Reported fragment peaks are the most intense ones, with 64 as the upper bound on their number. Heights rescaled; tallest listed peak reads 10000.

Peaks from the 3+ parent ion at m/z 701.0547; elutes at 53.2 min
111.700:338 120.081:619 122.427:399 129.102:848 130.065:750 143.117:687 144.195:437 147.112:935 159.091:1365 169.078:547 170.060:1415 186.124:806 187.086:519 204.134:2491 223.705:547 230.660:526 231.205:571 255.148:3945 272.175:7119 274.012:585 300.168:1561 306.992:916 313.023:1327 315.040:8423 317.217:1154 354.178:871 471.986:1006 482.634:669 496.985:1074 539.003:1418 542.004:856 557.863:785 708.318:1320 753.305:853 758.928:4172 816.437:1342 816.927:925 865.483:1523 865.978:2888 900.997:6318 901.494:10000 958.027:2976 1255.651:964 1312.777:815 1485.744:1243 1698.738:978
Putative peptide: WLAVDYEN(deam)VRPDIVLLGK
Probability correct: 85%
Formula: C98H153N23O28
Calculated monoisotopic mass: 2100.1255 Da
Precursor mass error: +8.0 ppm
Explained intensity: 46%
Cleavages seen: 8 of 17
Protein match: Ornithine aminotransferase, mitochondrial (OAT, P04181)
Precursor neutral mass: 2100.142 Da
Assignments: [(129.10, "y1-H2O"), (147.11, "y1"), (159.09, "imm W"), (186.12, "y2-H2O"), (204.13, "y2"), (272.18, "a2"), (300.17, "b2"), (317.22, "y3"), (758.93, "y13++"), (816.44, "y14++"), (865.98, "y15++"), (901.49, "y16++"), (958.03, "y17++")]

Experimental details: Species sampled: Homo sapiens. Digestion was done with trypsin. Ions fragmented via HCD.